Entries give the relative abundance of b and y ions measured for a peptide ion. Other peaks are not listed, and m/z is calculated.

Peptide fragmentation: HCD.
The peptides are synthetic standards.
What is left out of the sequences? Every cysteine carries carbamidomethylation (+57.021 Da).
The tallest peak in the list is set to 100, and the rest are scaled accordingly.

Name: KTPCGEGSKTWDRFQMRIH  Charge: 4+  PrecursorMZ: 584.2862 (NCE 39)
1) [156.077,100] y1
2) [230.150,8] b2
3) [269.161,6] y2
4) [494.269,13] y7^2
5) [551.782,3] y8^2
6) [616.637,3] y15^3
7) [644.822,9] y9^2
8) [669.981,13] y16^3
9) [695.346,23] y10^2
10) [702.332,17] y17^3
11) [759.393,5] y11^2
12) [802.909,5] y12^2
13) [831.429,24] y6
14) [895.941,6] y14^2
15) [924.452,33] y15^2
16) [987.531,5] y7
17) [1004.467,29] y16^2

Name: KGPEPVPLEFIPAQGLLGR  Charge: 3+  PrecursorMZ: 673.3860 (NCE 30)
1) [175.119,2] y1
2) [232.140,2] y2
3) [345.224,1] y3
4) [353.200,3] b7^2
5) [406.243,32] y8^2
6) [412.219,1] b4
7) [462.785,2] y9^2
8) [474.263,7] b9^2
9) [515.330,7] y5
10) [547.798,4] b10^2
11) [608.340,9] b6
12) [643.389,7] y6
13) [714.426,7] y7
14) [811.478,100] y8
15) [818.477,6] b8
16) [924.562,3] y9
17) [947.520,33] b9
18) [1071.631,2] y10
19) [1094.588,34] b10
20) [1207.672,15] b11

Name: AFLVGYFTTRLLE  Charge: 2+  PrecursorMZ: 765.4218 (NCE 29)
1) [148.060,4] y1
2) [219.113,71] b2
3) [261.145,13] y2
4) [332.197,82] b3
5) [431.265,12] b4
6) [488.287,5] b5
7) [530.330,4] y4
8) [578.811,5] b10^2
9) [631.377,10] y5
10) [651.350,7] b6
11) [732.425,21] y6
12) [879.493,41] y7
13) [1042.557,22] y8
14) [1099.578,100] y9
15) [1156.615,7] b10
16) [1198.647,43] y10
17) [1269.699,8] b11
18) [1311.731,11] y11

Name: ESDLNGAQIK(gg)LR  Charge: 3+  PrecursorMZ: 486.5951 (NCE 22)
1) [175.119,19] y1
2) [217.082,7] b2
3) [265.674,26] y3^2
4) [288.203,41] y2
5) [322.216,35] y4^2
6) [332.109,7] b3
7) [386.245,26] y5^2
8) [421.764,26] y6^2
9) [445.193,4] b4
10) [450.275,28] y7^2
11) [507.296,3] y8^2
12) [530.341,100] y3
13) [643.425,77] y4
14) [687.294,3] b7
15) [771.484,23] y5
16) [842.521,4] y6
17) [899.542,4] y7

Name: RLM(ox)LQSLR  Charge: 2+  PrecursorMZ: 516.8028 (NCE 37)
1) [175.119,100] y1
2) [270.192,6] b2
3) [288.203,11] y2
4) [329.689,1] b5^2
5) [373.205,5] b6^2
6) [375.235,7] y3
7) [417.228,6] b3
8) [503.294,10] y4
9) [530.312,10] b4
10) [616.378,18] y5
11) [658.370,11] b5
12) [745.403,16] b6
13) [763.413,5] y6
14) [858.487,8] b7
15) [876.497,8] y7

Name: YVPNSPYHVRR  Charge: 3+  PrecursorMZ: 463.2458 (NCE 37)
1) [175.119,48] y1
2) [263.139,7] b2
3) [284.177,6] y4^2
4) [331.220,2] y2
5) [365.709,6] y5^2
6) [414.235,30] y6^2
7) [430.288,5] y3
8) [457.751,33] y7^2
9) [514.773,49] y8^2
10) [563.299,100] y9^2
11) [567.347,4] y4
12) [612.833,2] y10^2
13) [730.411,4] y5
14) [914.495,4] y7
15) [1028.538,2] y8

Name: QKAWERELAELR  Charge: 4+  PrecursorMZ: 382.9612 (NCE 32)
1) [144.605,1] y2^2
2) [175.119,57] y1
3) [288.203,100] y2
4) [417.246,58] y3
5) [443.759,13] y7^2
6) [464.735,2] b7^2
7) [488.283,23] y4
8) [508.280,24] y8^2
9) [601.320,20] y9^2
10) [636.838,42] y10^2
11) [730.409,5] y6